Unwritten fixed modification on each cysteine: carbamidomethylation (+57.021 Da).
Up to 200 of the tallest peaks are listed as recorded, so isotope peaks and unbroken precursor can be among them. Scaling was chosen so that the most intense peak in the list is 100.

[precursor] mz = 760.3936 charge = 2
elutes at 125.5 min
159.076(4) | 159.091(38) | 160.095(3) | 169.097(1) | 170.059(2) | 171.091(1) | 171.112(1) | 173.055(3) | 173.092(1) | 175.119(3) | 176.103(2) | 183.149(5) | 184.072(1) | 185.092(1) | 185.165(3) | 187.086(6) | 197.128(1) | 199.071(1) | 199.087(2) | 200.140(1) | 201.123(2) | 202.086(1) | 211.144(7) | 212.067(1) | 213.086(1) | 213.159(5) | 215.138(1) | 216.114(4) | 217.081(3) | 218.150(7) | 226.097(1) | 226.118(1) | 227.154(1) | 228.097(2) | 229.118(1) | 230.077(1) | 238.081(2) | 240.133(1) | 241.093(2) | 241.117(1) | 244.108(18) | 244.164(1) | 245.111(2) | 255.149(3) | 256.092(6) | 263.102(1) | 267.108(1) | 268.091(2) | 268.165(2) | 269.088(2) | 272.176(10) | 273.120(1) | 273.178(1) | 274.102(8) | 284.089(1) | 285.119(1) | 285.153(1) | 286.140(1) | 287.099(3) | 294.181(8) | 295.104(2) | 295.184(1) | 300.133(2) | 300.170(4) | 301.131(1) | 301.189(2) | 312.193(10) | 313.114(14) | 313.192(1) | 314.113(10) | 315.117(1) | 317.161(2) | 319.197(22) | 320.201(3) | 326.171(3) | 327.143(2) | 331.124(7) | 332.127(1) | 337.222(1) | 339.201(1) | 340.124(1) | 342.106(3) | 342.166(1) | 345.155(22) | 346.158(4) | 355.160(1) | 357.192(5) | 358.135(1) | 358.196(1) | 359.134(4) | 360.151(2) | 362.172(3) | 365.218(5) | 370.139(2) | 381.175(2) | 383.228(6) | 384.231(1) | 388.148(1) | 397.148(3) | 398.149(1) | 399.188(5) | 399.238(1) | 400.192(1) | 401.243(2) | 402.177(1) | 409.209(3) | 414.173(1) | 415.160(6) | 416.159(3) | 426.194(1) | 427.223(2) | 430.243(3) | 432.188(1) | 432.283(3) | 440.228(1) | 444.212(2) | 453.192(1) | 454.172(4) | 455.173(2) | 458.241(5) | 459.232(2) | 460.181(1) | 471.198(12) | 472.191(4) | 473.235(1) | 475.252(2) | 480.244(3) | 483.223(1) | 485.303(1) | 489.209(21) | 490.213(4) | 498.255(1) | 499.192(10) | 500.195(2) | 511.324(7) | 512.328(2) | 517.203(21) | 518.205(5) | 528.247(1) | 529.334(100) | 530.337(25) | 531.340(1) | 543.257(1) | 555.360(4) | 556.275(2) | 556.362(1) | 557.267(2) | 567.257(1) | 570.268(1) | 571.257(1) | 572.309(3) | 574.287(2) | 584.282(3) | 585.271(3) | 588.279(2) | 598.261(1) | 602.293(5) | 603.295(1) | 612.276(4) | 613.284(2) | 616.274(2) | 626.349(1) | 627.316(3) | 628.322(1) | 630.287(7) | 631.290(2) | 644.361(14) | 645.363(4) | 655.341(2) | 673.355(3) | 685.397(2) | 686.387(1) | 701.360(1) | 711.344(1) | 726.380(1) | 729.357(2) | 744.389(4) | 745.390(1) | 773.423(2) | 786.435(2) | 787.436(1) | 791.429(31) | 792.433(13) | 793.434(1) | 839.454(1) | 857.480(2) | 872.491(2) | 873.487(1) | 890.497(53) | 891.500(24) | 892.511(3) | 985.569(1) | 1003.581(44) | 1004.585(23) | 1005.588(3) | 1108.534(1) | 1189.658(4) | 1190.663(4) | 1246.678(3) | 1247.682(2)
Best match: GDTGWIVFDPLTAK
Est. probability: 99%
Chemical formula: C71H106N16O21; Mass error: +0.5 ppm; Intensity explained: 76%; Bonds covered: 11 of 13; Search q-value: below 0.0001
What each peak is: 159.076 -> TG internal, 159.091 -> immonium W, 160.095 -> immonium W iso1, 173.055 -> b2, 173.092 -> TA internal, 183.149 -> PL-CO internal, 185.092 -> DP-CO internal, 185.165 -> IV-CO internal, 197.128 -> LT-H2O internal, 199.071 -> DT-H2O internal, 200.140 -> y2-H2O, 201.123 -> y2-NH3, 211.144 -> PL internal, 213.086 -> DP internal, 213.159 -> IV internal, 215.138 -> LT internal, 216.114 -> GW-CO internal, 217.081 -> DT internal, 218.150 -> y2, 244.108 -> GW internal, 245.111 -> GW internal iso1, 256.092 -> b3-H2O, 263.102 -> FD internal, 272.176 -> WI-CO internal, 273.178 -> WI-CO internal iso1, 274.102 -> b3, 294.181 -> PLT-H2O internal, 295.184 -> PLT-H2O internal iso1, 300.170 -> WI internal, 301.189 -> y3-H2O, 312.193 -> PLT internal, 313.114 -> b4-H2O, 319.197 -> y3, 320.201 -> y3 iso1, 326.171 -> DPL internal, 327.143 -> TGW-H2O internal, 331.124 -> b4, 332.127 -> b4 iso1, 345.155 -> TGW internal, 346.158 -> TGW internal iso1, 357.192 -> GWI internal, 358.196 -> GWI internal iso1, 362.172 -> VFD internal, 383.228 -> PLTA internal, 384.231 -> PLTA internal iso1, 399.238 -> WIV internal, 432.283 -> y4, 458.241 -> TGWI internal, 460.181 -> DTGW internal, 475.252 -> IVFD internal, 489.209 -> a5, 490.213 -> a5 iso1, 499.192 -> b5-H2O, 500.195 -> b5-H2O iso1, 511.324 -> y5-H2O, 512.328 -> y5-H2O iso1, 517.203 -> b5, 518.205 -> b5 iso1, 529.334 -> y5, 530.337 -> y5 iso1, 531.340 -> y5 iso2, 602.293 -> a6, 603.295 -> a6 iso1, 612.276 -> b6-H2O, 613.284 -> b6-H2O iso1, 626.349 -> y6-H2O, 630.287 -> b6, 631.290 -> b6 iso1, 644.361 -> y6, 645.363 -> y6 iso1, 701.360 -> a7, 711.344 -> b7-H2O, 729.357 -> b7, 773.423 -> y7-H2O, 791.429 -> y7, 792.433 -> y7 iso1, 793.434 -> y7 iso2, 872.491 -> y8-H2O, 873.487 -> y8-H2O iso1, 890.497 -> y8, 891.500 -> y8 iso1, 892.511 -> y8 iso2, 985.569 -> y9-H2O, 1003.581 -> y9, 1004.585 -> y9 iso1, 1005.588 -> y9 iso2, 1189.658 -> y10, 1190.663 -> y10 iso1, 1246.678 -> y11, 1247.682 -> y11 iso1

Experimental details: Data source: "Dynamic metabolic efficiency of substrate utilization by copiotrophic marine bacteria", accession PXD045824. Species listed for the study: Alteromonas macleodii and Ruegeria pomeroyi DSS-3. Experimental condition: strain: DSS-3; material: cells; medium: acetate. Proteolysis was carried out with trypsin. Measurements were performed with Orbitrap Fusion as the instrument.